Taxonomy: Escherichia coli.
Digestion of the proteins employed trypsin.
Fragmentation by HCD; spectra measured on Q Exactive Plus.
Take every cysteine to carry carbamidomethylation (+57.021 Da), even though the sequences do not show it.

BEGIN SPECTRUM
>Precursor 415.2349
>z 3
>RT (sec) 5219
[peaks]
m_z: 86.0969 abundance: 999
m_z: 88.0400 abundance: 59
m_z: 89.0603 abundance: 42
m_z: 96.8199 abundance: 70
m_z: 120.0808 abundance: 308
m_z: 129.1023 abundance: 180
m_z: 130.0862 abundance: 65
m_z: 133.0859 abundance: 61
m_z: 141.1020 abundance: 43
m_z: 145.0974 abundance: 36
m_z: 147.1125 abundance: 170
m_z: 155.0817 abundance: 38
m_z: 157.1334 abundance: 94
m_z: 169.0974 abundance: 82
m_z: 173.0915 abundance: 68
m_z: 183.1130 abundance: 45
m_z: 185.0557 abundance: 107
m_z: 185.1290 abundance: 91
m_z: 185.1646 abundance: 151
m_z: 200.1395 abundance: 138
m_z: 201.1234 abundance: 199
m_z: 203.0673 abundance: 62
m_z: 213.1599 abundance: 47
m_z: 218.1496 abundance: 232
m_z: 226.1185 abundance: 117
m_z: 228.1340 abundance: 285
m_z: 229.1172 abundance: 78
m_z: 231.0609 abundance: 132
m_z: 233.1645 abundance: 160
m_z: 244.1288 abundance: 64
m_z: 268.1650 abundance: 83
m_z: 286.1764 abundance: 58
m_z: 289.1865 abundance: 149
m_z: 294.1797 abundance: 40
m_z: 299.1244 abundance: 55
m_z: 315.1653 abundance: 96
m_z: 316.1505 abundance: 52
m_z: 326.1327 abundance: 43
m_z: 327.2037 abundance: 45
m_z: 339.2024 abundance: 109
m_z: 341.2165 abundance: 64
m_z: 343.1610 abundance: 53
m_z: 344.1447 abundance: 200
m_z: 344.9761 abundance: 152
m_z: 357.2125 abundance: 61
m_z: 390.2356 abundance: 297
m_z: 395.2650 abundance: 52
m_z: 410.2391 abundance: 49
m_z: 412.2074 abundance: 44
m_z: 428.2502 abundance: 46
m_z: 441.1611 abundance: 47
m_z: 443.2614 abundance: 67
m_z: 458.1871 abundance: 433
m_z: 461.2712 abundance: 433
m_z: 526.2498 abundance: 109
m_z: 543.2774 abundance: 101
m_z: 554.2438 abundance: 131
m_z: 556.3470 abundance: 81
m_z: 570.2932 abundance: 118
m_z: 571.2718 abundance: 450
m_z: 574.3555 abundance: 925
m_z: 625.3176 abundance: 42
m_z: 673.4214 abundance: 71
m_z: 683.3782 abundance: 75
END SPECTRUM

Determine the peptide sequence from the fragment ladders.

At charge 3+, a precursor m/z of 415.2349 gives a neutral mass of 1242.683 Da.

y series, C-terminal end first, starting from the mass of water plus a proton (19.018):
y1 147.1125: +128.0947 = K
y2 218.1496: +71.0371 = A
y3 289.1865: +71.0369 = A
y4 390.2356: +101.0491 = T
y5 461.2712: +71.0356 = A
y6 574.3555: +113.0843 = L/I
y7 673.4214: +99.0659 = V
What remains between the final y ion and the whole peptide (MH+)? 570.27 = residues left unassigned

b ions in order from the N-terminus, measured from a proton (1.007):
b2 231.0609: +230.0536 = perhaps D + D
b3 344.1447: +113.0838 = L/I
b4 458.1871: +114.0424 = N
b5 571.2718: +113.0847 = L/I

Result: [230.0536]LNLVLATAAK, incomplete where a mass is shown. L = Leu or Ile.

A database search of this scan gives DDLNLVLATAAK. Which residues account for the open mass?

The gap of 230.0536 is DD, calculated 230.054.
Total: 1242.682 Da calculated, 1242.683 Da from the precursor.

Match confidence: firm
Ions assigned: L/I immonium at 86.0969 | a1 at 88.0400 | y1-H2O at 129.1023 | y1-NH3 at 130.0862 | y3^2 at 145.0974 | y1 at 147.1125 | int AT-H2O at 155.0817 | int LA-CO at 157.1334 | int AT at 173.0915 | int LA at 185.1290 | int LV-CO at 185.1646 | y2-H2O at 200.1395 | y2-NH3 at 201.1234 | a2 at 203.0673 | int LV at 213.1599 | y2 at 218.1496 | int ATA-H2O at 226.1185 | int LN at 228.1340 | int DL at 229.1172 | b2 at 231.0609 | int ATA at 244.1288 | int LAT-H2O at 268.1650 | int LAT at 286.1764 | y3 at 289.1865 | int ATAA at 315.1653 | a3 at 316.1505 | b3-H2O at 326.1327 | int NLV at 327.2037 | int LNL at 341.2165 | int DLN at 343.1610 | b3 at 344.1447 | int LATA at 357.2125 | y4 at 390.2356 | b4-NH3 at 441.1611 | y5-H2O at 443.2614 | b4 at 458.1871 | y5 at 461.2712 | a5 at 543.2774 | b5-NH3 at 554.2438 | y6-H2O at 556.3470 | b5 at 571.2718 | y6 at 574.3555 | y7 at 673.4214